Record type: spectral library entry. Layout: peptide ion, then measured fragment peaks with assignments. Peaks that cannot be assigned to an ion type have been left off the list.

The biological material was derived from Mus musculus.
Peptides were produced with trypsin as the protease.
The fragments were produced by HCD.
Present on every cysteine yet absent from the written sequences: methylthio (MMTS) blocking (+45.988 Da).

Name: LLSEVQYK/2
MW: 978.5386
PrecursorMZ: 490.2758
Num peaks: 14
72.081 485 imm V
84.045 57 imm E-H2O
84.081 146 imm K-NH3
86.097 999 imm L/I
102.055 77 imm E
129.102 418 y1-H2O
130.086 88 y1-NH3
136.076 716 imm Y
147.113 238 y1
199.180 423 a2
227.175 103 b2
310.176 76 y2
537.302 73 y4
753.376 309 y6
Confidence: probable, 95%